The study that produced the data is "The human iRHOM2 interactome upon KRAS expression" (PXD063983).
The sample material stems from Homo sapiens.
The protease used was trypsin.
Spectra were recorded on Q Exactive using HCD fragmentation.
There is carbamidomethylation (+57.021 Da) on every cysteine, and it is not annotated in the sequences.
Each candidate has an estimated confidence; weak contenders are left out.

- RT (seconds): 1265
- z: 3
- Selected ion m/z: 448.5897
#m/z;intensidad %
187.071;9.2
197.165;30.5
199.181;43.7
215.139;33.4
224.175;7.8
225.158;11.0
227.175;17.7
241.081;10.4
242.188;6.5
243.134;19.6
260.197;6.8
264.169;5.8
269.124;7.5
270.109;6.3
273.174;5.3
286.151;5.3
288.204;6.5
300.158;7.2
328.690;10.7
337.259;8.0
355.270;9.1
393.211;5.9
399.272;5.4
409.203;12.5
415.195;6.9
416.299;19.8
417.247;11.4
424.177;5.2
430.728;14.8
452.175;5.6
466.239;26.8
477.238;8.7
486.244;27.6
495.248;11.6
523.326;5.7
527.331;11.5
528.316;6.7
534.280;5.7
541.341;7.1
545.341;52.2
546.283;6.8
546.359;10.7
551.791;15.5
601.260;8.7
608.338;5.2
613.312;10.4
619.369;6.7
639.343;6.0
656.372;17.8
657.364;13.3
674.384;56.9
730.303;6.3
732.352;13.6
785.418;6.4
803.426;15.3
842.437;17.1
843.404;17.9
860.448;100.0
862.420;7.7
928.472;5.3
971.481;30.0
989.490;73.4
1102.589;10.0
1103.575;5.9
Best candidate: KLLEGEEERLK - confident
Modifications: none | Monoisotopic mass: 1342.7456 Da | Backbone bonds with an ion: 9 of 10 | Order not fixed by the main ion series: L10-K11
Matched peaks:
mz,ion
187.071,int EG
199.181,int LL-CO
215.139,int LE-CO
224.175,b2-H2O
225.158,b2-NH3
227.175,int LL
242.188,b2
243.134,int LE
260.197,y2
264.169,y4-H2O(2+)
273.174,y4(2+)
286.151,int ER
300.158,int LEG
328.690,y5-H2O(2+)
337.259,b3-H2O
355.270,b3
393.211,y6-H2O(2+)
399.272,y3-NH3
415.195,int EER
416.299,y3
430.728,y7(2+)
486.244,y8-H2O(2+)
495.248,y8(2+)
523.326,b5-H2O
527.331,y4-H2O
528.316,y4-NH3
541.341,b5
545.341,y4
551.791,y9(2+)
608.338,y10(2+)
656.372,y5-H2O
657.364,y5-NH3
674.384,y5
785.418,y6-H2O
803.426,y6
842.437,y7-H2O
860.448,y7
928.472,b8
971.481,y8-H2O
989.490,y8